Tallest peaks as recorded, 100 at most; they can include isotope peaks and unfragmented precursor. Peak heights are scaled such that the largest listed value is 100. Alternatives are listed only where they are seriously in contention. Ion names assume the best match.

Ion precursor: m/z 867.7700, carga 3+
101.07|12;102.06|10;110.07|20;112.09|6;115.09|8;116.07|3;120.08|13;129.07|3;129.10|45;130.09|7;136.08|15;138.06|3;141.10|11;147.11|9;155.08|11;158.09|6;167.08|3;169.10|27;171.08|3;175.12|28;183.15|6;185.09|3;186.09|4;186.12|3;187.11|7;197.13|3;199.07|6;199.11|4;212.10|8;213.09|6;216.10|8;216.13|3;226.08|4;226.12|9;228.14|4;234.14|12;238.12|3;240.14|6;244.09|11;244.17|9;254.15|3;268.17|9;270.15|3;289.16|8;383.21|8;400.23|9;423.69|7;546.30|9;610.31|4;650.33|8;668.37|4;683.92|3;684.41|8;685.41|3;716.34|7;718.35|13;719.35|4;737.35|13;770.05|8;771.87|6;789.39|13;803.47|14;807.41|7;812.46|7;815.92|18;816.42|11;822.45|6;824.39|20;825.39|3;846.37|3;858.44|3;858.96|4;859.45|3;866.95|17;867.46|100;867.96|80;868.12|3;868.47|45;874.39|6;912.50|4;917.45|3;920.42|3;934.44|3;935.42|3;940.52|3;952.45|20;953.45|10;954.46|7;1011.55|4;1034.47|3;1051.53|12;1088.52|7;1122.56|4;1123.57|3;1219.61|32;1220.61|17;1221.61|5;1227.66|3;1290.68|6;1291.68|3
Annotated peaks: y1 (175.12); y3 (400.23); y5 (650.33); y6 (737.35); y7 (824.39); y8 (952.45); y9 (1051.53); y10 (1122.56); y11 (1219.61); y11²⁺ (610.31); b2 (187.11); y1-NH3 (158.09); y3-NH3 (383.21); y8-H2O (934.44); y8-NH3 (935.42); b2-H2O (169.10); b3-H2O (270.15); b17-H2O²⁺ (815.92); GPG internal (212.10); GPA internal (226.12); PAV internal (268.17); immonium Q (101.07); immonium E (102.06); immonium R-NH3 (112.09); immonium Y (136.08); b17-H2O²⁺ 13C (816.42); y7 13C (825.39); y8 13C (953.45); y8 13C2 (954.46); y10 13C (1123.57); y11 13C (1220.61); y11 13C2 (1221.61)
Peptide: VSTGPGPADQKTEIPAVQSSSYPQR isolated at M+1
Match confidence: probable, 90%
Calculated mass: 2599.2878 Da; Explained intensity: 34%; Taxon: Homo sapiens; Precursor neutral mass: 2600.288 Da (M+1 peak)

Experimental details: The sample was sourced from Homo sapiens. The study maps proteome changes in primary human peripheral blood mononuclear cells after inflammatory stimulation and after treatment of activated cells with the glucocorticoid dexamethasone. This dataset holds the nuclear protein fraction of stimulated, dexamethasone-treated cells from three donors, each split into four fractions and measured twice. Sample conditions: material: peripheral blood mononuclear cells; treatment: inflammatory stimulation plus dexamethasone; extract: nuclear proteins; method: Q Exactive LC-MS/MS. Digestion enzyme: trypsin. Note that fragmentation was by HCD.